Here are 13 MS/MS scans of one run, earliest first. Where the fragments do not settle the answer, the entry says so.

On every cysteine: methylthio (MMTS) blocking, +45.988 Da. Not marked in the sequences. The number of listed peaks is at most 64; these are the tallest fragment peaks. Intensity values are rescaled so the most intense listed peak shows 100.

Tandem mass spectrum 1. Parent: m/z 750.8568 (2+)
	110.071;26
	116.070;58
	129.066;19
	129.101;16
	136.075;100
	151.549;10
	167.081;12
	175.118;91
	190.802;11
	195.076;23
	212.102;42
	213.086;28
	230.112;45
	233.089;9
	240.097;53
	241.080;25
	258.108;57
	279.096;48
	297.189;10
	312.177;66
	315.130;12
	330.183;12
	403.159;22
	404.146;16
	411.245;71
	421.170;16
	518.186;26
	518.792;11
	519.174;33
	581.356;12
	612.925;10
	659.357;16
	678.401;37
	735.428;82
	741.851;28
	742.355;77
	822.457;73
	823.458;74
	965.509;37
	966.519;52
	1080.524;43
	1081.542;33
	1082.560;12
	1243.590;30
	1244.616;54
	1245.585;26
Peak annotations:
m/z 175.118: y1 +R
m/z 312.177: y2 +H
m/z 411.245: y3 +V
m/z 581.356: y5 +GI
m/z 678.401: y6 +P
m/z 735.428: y7 +G
m/z 822.457: y8 +S
m/z 965.509: y9 +E[Methyl]
m/z 1080.524: y10 +D
m/z 1243.590: y11 +Y
m/z 258.108: b2 +QE
m/z 421.170: b3 +Y
m/z 240.097: b2-H2O
m/z 241.080: b2-NH3
m/z 403.159: b3-H2O
m/z 404.146: b3-NH3
m/z 518.186: b4-H2O
m/z 519.174: b4-NH3
m/z 230.112: a2
m/z 741.851: precursor-H2O++
m/z 212.102: internal GPG
m/z 279.096: internal YD
m/z 110.071: imm(H)
m/z 136.075: imm(Y)
m/z 823.458: y8 isotope
Suggested sequence: QEYDE[Methyl]SGPGIVHR
Assignment confidence: good, 90%
Other candidates: none close
Modified residues: methylation on E5
Monoisotopic mass: 1499.7005 Da

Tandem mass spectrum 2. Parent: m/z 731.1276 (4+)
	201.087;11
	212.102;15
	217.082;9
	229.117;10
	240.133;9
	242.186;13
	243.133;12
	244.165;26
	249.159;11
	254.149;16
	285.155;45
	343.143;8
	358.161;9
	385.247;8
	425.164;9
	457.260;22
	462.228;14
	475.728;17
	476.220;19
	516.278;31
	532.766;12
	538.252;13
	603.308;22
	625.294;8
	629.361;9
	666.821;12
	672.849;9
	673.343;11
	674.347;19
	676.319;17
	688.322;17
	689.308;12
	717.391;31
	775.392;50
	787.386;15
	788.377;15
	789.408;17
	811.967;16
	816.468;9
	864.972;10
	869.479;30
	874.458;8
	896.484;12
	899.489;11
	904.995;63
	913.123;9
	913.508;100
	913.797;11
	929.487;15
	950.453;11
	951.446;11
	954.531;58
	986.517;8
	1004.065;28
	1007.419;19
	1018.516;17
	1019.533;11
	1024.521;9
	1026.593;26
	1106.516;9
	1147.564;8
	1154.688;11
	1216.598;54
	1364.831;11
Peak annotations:
m/z 244.165: y2 +PK
m/z 603.308: y6
m/z 674.347: y7 +A
m/z 775.392: y8 +T
m/z 874.458: y9 +V
m/z 1216.598: y12 +PNM
m/z 672.849: y13++ +K
m/z 864.972: y17++
m/z 929.487: y18++ +E
m/z 913.123: y25+++
m/z 689.308: b6
m/z 788.377: b7 +V
m/z 951.446: b8 +Y
m/z 476.220: b8++
m/z 532.766: b9++ +L
m/z 676.319: b12++ +EGT
m/z 789.408: b14++ +LL
m/z 1024.521: b18++
m/z 343.143: internal PNM
m/z 385.247: internal GTLL
Suggested sequence: ALN[Deamidated]DHHVYLEGTLLKPNMVTAGQSSPK
Assignment confidence: tentative, 55%
Other candidates: none close

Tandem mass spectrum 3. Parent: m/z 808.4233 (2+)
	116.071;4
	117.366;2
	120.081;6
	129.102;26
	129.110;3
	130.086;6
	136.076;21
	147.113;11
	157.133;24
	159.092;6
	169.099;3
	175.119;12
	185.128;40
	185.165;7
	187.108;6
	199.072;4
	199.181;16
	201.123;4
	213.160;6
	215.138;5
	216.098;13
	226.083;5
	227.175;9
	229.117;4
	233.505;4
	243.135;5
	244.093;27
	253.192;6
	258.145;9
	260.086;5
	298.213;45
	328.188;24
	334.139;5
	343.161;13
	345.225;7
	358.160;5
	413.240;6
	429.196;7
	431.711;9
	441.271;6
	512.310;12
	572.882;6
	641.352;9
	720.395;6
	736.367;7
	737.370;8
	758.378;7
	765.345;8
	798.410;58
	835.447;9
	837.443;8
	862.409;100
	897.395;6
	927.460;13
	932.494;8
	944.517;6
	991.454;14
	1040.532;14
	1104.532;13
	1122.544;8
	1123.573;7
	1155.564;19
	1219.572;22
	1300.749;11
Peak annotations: no ion series assigned
Suggested sequence: unknown

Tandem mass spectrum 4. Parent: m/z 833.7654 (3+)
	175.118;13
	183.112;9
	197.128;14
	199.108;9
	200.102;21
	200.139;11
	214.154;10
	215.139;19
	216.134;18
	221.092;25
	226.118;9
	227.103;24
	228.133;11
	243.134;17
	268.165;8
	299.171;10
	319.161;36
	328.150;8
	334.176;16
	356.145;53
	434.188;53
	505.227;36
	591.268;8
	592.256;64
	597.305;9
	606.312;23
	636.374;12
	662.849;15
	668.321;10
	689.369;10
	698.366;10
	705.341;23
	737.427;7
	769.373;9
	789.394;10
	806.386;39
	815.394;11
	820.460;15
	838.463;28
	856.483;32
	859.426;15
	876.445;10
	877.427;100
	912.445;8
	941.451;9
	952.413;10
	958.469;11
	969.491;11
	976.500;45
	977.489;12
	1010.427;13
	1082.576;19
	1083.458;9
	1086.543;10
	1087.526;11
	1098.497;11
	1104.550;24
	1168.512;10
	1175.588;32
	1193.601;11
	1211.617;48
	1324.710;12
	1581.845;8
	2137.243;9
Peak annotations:
m/z 319.161: y3 +GDK
m/z 434.188: y4 +N[Deamidated]
m/z 505.227: y5 +A
m/z 592.256: y6 +S
m/z 705.341: y7 +I
m/z 806.386: y8 +T
m/z 877.427: y9 +A
m/z 976.500: y10 +V
m/z 1104.550: y11 +Q
m/z 1175.588: y12 +A
m/z 243.134: b2 +EL
m/z 856.483: b8
m/z 1082.576: b10 +PE
m/z 1211.617: b11 +E
m/z 606.312: b11++
m/z 1324.710: b12 +I
m/z 662.849: b12++
m/z 698.366: b13++ +A
m/z 859.426: y9-H2O
m/z 958.469: y10-H2O
m/z 1086.543: y11-H2O
m/z 1087.526: y11-NH3
m/z 636.374: b6-H2O
m/z 737.427: b7-H2O
m/z 838.463: b8-H2O
m/z 1193.601: b11-H2O
m/z 597.305: b11-H2O++
m/z 689.369: b13-H2O++
m/z 215.139: a2
m/z 197.128: internal PV
m/z 199.108: internal TP
m/z 200.102: internal AQ
m/z 200.139: internal QV-CO
m/z 216.134: internal SK
m/z 227.103: internal PE
m/z 228.133: internal QV
m/z 299.171: internal AQV
m/z 328.150: internal TPE
m/z 356.145: internal PEE
m/z 668.321: internal PEEIAQ
Suggested sequence: ELSKPVTTPEEIAQVATISAN[Deamidated]GDK
Assignment confidence: firm, 99%
Other candidates: none close
Modified residues: deamidation on N21
Monoisotopic mass: 2498.2752 Da

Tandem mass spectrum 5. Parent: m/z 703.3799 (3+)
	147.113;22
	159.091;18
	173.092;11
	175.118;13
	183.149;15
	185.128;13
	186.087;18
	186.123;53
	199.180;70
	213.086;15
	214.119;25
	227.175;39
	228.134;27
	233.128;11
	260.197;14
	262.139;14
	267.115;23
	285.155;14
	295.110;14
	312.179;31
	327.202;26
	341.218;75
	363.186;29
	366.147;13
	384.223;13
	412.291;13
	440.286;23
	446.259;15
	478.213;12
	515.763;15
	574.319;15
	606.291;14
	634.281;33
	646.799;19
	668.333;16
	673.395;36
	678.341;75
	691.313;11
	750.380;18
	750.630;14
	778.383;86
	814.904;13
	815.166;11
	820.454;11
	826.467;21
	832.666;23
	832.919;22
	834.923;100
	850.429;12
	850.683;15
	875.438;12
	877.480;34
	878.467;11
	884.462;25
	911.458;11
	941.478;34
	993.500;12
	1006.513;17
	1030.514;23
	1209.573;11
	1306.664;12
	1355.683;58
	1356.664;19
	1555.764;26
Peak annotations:
m/z 147.113: y1 +K
m/z 262.139: y2 +D
m/z 363.186: y3 +T
m/z 478.213: y4 +D
m/z 1030.514: y9
m/z 515.763: y9++
m/z 1355.683: y12 +PID
m/z 678.341: y12++
m/z 1555.764: y14 +GE[Methyl]
m/z 778.383: y14++
m/z 834.923: y15++ +I
m/z 884.462: y16++ +V
m/z 941.478: y17++ +N
m/z 227.175: b2 +II
m/z 341.218: b3 +N
m/z 440.286: b4 +V
m/z 173.092: y3-H2O++
m/z 199.180: a2
m/z 412.291: a4
m/z 186.123: internal NV-CO
m/z 214.119: internal NV
m/z 228.134: internal IN
m/z 327.202: internal INV
m/z 384.223: internal NVIG
m/z 668.333: internal PIDERG
Suggested sequence: IINVIGE[Methyl]PIDERGPIDTDK
Assignment confidence: good, 90%
Other candidates: none close
Modified residues: methylation on E7
Monoisotopic mass: 2107.1161 Da
Protein's organism: Diaphorina citri

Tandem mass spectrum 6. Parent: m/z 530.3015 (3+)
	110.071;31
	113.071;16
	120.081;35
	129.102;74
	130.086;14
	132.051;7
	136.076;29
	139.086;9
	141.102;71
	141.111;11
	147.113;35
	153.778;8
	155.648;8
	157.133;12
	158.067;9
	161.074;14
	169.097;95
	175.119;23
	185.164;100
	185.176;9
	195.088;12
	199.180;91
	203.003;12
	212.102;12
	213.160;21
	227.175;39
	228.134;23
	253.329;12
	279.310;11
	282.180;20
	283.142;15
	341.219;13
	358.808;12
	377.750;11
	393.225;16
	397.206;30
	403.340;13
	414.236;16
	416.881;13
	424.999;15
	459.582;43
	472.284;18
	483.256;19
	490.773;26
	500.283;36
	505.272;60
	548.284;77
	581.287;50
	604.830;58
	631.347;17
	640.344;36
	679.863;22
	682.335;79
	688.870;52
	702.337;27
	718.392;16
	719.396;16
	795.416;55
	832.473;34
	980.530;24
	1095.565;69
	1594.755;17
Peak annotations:
m/z 175.119: y1 +R
m/z 393.225: y3 +AF
m/z 581.287: y5 +GM
m/z 682.335: y6 +T
m/z 795.416: y7 +L
m/z 980.530: y9 +GK
m/z 490.773: y9++
m/z 1095.565: y10 +N[Deamidated]
m/z 548.284: y10++
m/z 604.830: y11++ +L
m/z 640.344: y12++ +A
m/z 688.870: y13++ +P
m/z 459.582: y13+++
m/z 213.160: b2 +VI
m/z 631.347: y12-H2O++
m/z 679.863: y13-H2O++
m/z 185.164: a2
m/z 141.102: internal PA-CO
m/z 169.097: internal PA
m/z 282.180: internal IPA
m/z 397.206: internal PALN[Deamidated]
m/z 414.236: internal LN[Deamidated]GK
m/z 120.081: imm(F)
Suggested sequence: VIPALN[Deamidated]GKLTGMAFR
Assignment confidence: firm, 99%
Other candidates: none close
Modified residues: deamidation on N6
Monoisotopic mass: 1587.8807 Da
Protein's organism: Diaphorina citri

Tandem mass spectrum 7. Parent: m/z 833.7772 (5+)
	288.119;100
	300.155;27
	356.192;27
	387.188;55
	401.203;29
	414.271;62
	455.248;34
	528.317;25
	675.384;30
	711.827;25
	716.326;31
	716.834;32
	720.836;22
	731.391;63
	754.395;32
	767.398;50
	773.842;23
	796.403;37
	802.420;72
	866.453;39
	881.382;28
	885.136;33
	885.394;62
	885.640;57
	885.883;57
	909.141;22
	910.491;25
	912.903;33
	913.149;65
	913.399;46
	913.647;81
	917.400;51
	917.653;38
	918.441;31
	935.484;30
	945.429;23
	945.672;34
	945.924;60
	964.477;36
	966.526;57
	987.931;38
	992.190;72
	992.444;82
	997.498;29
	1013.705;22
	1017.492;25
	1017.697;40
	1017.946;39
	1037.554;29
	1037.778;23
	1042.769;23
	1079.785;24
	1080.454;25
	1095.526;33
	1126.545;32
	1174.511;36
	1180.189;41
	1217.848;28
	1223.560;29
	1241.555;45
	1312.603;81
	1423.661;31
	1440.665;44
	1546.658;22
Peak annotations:
m/z 414.271: y4
m/z 528.317: y5 +N
m/z 675.384: y6 +F
m/z 455.248: y8++ +PH
m/z 966.526: y9 +G
m/z 1037.554: y10 +A
m/z 716.326: y14++
m/z 1546.658: y15 +N[Deamidated]
m/z 773.842: y15++
m/z 881.382: y17++ +NT
m/z 387.188: b4
m/z 1095.526: b11-H2O
m/z 716.834: y14++ isotope
Suggested sequence: VTGEIQGLEEGNHGFHIHEFGDNTN[Deamidated]GCTSAGPHFNPLGK
Assignment confidence: good, 85%
Other candidates: none close
Modified residues: deamidation on N25
Monoisotopic mass: 4163.8490 Da

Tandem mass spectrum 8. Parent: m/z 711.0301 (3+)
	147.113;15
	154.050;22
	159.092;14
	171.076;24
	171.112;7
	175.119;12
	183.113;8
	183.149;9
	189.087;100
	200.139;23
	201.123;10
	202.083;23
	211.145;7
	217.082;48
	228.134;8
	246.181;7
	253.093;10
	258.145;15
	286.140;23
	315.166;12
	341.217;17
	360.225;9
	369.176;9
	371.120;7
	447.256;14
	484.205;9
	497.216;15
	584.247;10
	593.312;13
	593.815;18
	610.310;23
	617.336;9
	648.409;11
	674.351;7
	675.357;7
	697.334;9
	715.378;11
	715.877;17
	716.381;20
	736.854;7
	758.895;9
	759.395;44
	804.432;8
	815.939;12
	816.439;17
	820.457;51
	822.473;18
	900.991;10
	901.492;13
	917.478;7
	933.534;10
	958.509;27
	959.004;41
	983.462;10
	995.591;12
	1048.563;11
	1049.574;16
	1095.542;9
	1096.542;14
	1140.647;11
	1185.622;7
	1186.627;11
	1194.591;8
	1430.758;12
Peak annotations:
m/z 147.113: y1 +K
m/z 246.181: y2 +V
m/z 360.225: y3 +N
m/z 447.256: y4 +S
m/z 820.457: y7 +PLY
m/z 933.534: y8 +I
m/z 1048.563: y9 +D
m/z 1185.622: y10 +H
m/z 593.312: y10++
m/z 715.378: y12++ +PF
m/z 758.895: y13++ +S
m/z 217.082: b2 +SE
m/z 371.120: b4-H2O
m/z 484.205: b5-H2O
m/z 189.087: a2
m/z 286.140: internal N[Deamidated]GL
m/z 497.216: internal PFHD
m/z 674.351: internal PLYSNV
m/z 593.815: y10++ isotope
m/z 715.877: y12++ isotope
m/z 716.381: y12++ 2nd isotope
Suggested sequence: SEN[Deamidated]GLISPFHDIPLYSNVK
Assignment confidence: good, 90%
Other candidates: none close
Modified residues: deamidation on N3
Monoisotopic mass: 2130.0633 Da
Protein's organism: Diaphorina citri

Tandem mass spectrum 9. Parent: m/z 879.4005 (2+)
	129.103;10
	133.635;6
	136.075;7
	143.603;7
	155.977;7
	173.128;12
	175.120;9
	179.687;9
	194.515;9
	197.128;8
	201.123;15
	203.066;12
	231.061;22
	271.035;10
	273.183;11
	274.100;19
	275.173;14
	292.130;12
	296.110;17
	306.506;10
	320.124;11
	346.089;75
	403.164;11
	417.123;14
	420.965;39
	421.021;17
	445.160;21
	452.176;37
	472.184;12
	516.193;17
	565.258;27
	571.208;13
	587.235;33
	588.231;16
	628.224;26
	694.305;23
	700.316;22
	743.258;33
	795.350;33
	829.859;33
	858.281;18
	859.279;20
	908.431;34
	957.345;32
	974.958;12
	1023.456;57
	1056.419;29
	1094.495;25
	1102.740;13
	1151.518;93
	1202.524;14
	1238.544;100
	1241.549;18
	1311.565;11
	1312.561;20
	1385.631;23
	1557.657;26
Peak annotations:
m/z 175.120: y1 +R
m/z 452.176: y3 +CQ
m/z 565.258: y4 +I
m/z 694.305: y5 +E
m/z 795.350: y6 +T
m/z 908.431: y7 +L
m/z 1023.456: y8 +D
m/z 1094.495: y9 +A
m/z 1151.518: y10 +G
m/z 1238.544: y11 +S
m/z 1385.631: y12 +F
m/z 1557.657: y14 +N[Deamidated]G
m/z 829.859: y15++ +T
m/z 201.123: b2 +VT
m/z 173.128: a2
m/z 292.130: internal GFS
m/z 320.124: internal N[Deamidated]GF
Suggested sequence: VTN[Deamidated]GFSGADLTEICQR
Assignment confidence: good, 90%
Other candidates: none close
Modified residues: deamidation on N3
Monoisotopic mass: 1756.7760 Da
Protein's organism: Diaphorina citri

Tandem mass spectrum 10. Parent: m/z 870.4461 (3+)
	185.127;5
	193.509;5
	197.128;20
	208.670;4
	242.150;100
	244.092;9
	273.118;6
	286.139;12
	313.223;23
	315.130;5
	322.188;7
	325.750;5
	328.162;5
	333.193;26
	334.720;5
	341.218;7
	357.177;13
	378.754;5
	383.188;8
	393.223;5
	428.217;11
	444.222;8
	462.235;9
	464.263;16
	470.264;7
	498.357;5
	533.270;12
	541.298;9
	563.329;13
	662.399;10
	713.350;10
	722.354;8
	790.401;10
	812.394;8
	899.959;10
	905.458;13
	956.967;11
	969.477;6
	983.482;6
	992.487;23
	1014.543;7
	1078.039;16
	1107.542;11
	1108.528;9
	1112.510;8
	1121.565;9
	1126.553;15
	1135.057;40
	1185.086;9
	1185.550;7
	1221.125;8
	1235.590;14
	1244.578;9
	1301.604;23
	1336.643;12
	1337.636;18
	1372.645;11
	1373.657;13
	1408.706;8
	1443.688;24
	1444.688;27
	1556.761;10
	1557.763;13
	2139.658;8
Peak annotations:
m/z 333.193: y2 +WK
m/z 462.235: y3 +E
m/z 533.270: y4 +A
m/z 905.458: y8
m/z 1107.542: y10 +SD
m/z 1244.578: y11 +H
m/z 1301.604: y12 +G
m/z 1372.645: y13 +A
m/z 1443.688: y14 +A
m/z 722.354: y14++
m/z 1556.761: y15 +I
m/z 956.967: y18++ +DQL
m/z 992.487: y19++ +A
m/z 1135.057: y22++ +N[Deamidated]GI
m/z 242.150: b3 +VAA
m/z 341.218: b4 +V
m/z 444.222: y3-H2O
m/z 713.350: y14-H2O++
m/z 983.482: y19-H2O++
m/z 1126.553: y22-NH3++
m/z 313.223: a4
m/z 185.127: internal IA
m/z 244.092: internal DQ
m/z 286.139: internal AVN[Deamidated]
m/z 315.130: internal ADQ
m/z 357.177: internal DQL
m/z 1373.657: y13 isotope
m/z 1444.688: y14 isotope
m/z 1557.763: y15 isotope
Suggested sequence: VAAVN[Deamidated]GIADQLIAAGHSDSATIAEWK
Assignment confidence: good, 90%
Other candidates: none close
Modified residues: deamidation on N5
Monoisotopic mass: 2608.3133 Da
Protein's organism: Diaphorina citri

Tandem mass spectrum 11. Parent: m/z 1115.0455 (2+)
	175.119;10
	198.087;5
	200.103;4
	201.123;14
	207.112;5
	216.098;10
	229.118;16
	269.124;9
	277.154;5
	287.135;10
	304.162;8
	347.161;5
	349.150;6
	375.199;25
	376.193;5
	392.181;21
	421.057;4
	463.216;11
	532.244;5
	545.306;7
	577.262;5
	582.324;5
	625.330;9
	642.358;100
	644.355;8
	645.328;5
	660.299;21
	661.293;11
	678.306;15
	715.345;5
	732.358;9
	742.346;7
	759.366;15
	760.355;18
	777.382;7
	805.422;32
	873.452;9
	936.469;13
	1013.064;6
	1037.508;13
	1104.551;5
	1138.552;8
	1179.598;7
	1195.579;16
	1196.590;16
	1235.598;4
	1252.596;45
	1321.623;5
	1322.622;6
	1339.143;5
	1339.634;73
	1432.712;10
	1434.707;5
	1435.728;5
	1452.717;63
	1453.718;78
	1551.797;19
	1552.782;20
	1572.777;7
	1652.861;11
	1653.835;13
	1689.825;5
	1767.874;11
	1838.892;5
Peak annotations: no ion series assigned
Suggested sequence: no reliable match

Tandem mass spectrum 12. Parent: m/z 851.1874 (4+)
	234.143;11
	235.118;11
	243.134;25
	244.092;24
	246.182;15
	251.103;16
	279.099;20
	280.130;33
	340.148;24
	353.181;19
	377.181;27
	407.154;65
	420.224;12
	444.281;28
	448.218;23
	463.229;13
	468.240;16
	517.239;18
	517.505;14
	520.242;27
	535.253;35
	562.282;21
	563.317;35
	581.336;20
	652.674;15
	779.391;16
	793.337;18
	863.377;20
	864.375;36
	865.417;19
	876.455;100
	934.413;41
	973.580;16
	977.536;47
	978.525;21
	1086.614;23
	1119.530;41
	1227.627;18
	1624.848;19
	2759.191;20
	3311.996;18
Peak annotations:
m/z 234.143: y2 +SK
m/z 444.281: y4 +PI
m/z 581.336: y5 +H
m/z 977.536: y9
m/z 279.099: b2 +YD
m/z 407.154: b3 +Q
m/z 520.242: b4 +L
m/z 251.103: a2
m/z 463.229: internal PHIN[Deamidated]
Suggested sequence: YDQLIELDLNTLEPHIN[Deamidated]GPFTPDLAHPISK
Assignment confidence: tentative, 45%
Other candidates: YDQLIELDLN[Deamidated]TLEPHINGPFTPDLAHPISK (speculative, 15%)

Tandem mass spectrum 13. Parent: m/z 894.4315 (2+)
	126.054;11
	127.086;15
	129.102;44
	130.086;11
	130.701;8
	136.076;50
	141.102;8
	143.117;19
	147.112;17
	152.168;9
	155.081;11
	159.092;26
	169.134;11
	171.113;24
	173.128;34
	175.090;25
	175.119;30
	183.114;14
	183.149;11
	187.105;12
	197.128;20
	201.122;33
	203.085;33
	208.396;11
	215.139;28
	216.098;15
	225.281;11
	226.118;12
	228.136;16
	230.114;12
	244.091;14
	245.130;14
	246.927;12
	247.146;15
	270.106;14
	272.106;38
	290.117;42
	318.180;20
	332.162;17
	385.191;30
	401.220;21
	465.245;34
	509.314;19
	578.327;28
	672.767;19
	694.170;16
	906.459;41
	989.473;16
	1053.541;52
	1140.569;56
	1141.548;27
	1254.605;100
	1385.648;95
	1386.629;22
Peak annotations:
m/z 175.119: y1 +R
m/z 318.180: y2 +E[Methyl]
m/z 465.245: y3 +F
m/z 578.327: y4 +I
m/z 906.459: y7 +VND
m/z 1053.541: y8 +F
m/z 1140.569: y9 +S
m/z 1254.605: y10 +N
m/z 1385.648: y11 +M
m/z 203.085: b2 +AM
m/z 290.117: b3 +S
m/z 272.106: b3-H2O
m/z 385.191: b4-H2O
m/z 175.090: a2
m/z 173.128: internal SI-CO
m/z 183.114: internal SI-H2O
m/z 201.122: internal SI
m/z 245.130: internal IM
m/z 247.146: internal FV
m/z 332.162: internal MSI
Suggested sequence: AMSIMNSFVNDIFE[Methyl]R
Assignment confidence: good, 90%
Other candidates: none close
Modified residues: methylation on E14
Monoisotopic mass: 1786.8382 Da

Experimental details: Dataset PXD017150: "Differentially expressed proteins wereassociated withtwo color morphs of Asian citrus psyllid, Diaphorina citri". The sample comes from Diaphorina citri. The sample was digested using trypsin. Measured on Q Exactive.